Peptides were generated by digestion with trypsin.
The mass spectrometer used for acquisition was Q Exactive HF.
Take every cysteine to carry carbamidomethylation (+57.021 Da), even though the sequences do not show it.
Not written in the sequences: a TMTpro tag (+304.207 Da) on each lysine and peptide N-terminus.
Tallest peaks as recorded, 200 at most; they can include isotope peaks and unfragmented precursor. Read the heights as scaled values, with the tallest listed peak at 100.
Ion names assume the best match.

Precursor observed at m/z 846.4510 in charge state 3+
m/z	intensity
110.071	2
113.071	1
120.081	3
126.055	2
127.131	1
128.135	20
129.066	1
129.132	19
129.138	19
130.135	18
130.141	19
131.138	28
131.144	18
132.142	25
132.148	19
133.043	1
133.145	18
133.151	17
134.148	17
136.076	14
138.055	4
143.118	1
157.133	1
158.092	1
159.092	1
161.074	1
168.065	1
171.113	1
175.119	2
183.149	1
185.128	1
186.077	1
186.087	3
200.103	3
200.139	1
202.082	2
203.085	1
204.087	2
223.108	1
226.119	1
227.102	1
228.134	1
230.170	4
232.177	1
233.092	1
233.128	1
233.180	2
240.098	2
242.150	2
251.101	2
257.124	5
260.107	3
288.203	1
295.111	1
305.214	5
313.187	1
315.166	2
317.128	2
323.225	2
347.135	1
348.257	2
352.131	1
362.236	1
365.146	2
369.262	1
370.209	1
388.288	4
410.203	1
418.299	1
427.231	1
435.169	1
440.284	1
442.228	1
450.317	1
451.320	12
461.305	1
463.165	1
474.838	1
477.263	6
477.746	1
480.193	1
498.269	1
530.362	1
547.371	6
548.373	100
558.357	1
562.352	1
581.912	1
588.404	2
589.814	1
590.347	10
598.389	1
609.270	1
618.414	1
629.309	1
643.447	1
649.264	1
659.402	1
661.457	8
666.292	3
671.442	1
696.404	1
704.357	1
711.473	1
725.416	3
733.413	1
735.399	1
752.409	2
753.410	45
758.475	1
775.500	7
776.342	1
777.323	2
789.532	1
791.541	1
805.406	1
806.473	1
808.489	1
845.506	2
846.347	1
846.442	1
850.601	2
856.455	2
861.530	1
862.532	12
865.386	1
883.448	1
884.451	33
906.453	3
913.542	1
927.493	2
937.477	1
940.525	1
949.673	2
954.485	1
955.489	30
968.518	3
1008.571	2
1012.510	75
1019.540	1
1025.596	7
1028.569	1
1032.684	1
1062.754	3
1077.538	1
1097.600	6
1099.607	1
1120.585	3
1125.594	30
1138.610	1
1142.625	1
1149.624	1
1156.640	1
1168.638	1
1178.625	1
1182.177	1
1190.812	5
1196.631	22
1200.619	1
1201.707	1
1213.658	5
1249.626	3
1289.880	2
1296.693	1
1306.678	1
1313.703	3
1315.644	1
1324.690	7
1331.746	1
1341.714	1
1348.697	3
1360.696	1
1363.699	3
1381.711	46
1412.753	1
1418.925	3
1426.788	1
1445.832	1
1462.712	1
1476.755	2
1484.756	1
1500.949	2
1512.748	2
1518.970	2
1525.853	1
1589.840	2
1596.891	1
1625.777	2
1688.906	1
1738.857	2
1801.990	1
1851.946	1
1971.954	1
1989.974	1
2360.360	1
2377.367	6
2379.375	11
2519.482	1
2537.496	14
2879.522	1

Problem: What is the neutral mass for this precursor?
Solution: 2536.331 Da, obtained as 3 × (m/z − 1.00728).

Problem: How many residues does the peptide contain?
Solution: The peptide has 18 residues.

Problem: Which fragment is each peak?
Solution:
reporter	127.131
reporter	128.135
int AG	129.066
reporter	129.132
reporter	129.138
reporter	130.135
reporter	130.141
reporter	131.138
reporter	131.144
reporter	132.142
reporter	132.148
reporter	133.145
reporter	133.151
reporter	134.148
Imm-Y	136.076
int GL-CO	143.118
int LA-CO	157.133
int QG-CO	158.092
int GL	171.113
int LA	185.128
int QG	186.087
int AQ	200.103
int NL-CO	200.139
int SN	202.082
int MA	203.085
int YS-CO	223.108
int NL	228.134
int YS-H2O	233.092
int AGL	242.150
int YS	251.101
int AQG	257.124
int MAG	260.107
int YM	295.111
whole tag	305.214
int LAQ	313.187
int SNL	315.166
int QGM	317.128
int YSN-H2O	347.135
int GMY	352.131
b1	362.236
int YSN	365.146
int GLAQ	370.209
y1	451.320
b2	477.263
int QGMY	480.193
y2-H2O	530.362
y2	548.373
a3	562.352
b3	590.347
y3-H2O	643.447
y3	661.457
a4	725.416
b4-H2O	735.399
b4	753.410
y4-NH3	758.475
y4	775.500
a5	856.455
y5	862.532
b5	884.451
a6	927.493
b6-H2O	937.477
b6	955.489
y6-NH3	1008.571
b7	1012.510
y6	1025.596
a8	1097.600
b8	1125.594
y7	1156.640
a9	1168.638
b9-H2O	1178.625
b9	1196.631
y8	1213.658
a10	1296.693
b10-H2O	1306.678
b10	1324.690
y9	1341.714
b11-H2O	1363.699
b11	1381.711
y10	1412.753
a12	1484.756
b12	1512.748
b16-H2O	1971.954
b16	1989.974

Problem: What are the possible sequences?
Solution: GDLYMAGLAQGMYSNLPK, 0.99

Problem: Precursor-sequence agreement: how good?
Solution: Compared with the calculated m/z (846.4511), the error amounts to -0.1 ppm.